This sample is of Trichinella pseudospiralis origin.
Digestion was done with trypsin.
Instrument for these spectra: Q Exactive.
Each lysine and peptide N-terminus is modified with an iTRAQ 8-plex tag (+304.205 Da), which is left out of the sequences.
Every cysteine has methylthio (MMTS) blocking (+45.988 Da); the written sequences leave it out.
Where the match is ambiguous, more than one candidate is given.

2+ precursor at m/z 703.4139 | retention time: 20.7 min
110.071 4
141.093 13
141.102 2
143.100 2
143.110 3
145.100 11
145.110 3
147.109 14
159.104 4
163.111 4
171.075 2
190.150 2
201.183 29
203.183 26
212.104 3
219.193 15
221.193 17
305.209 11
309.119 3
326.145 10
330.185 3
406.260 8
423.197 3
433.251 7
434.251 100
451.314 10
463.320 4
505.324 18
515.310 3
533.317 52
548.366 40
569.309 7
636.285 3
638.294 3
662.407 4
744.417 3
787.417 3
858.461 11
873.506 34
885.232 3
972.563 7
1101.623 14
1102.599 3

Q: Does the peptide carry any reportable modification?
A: None.

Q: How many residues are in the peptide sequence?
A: Residue count: 7.

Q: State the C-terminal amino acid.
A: K (lysine).

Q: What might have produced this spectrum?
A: EVPNNPK
Conf.: 95%
Alternative assignments: none close

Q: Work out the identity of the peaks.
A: {"b1": 434.251, "b2": 533.317, "y2": 548.366, "y5": 873.506, "a2": 505.324, "b5": 858.461, "whole tag": 305.209, "int(PNN)": 326.145, "y1": 451.314, "a1": 406.260, "y6": 972.563, "y3": 662.407, "b2-H2O": 515.310, "b4": 744.417, "int(PNNP)": 423.197}

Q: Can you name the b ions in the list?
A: b1, b2, b4 and b5.

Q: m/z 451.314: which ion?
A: m/z 451.314 = y1; the last residue (K), charge 1+.

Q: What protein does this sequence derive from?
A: Myoglobin (GLBB, A0A0V1HP80), residues 54 to 60.

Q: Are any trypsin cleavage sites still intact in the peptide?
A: None were missed.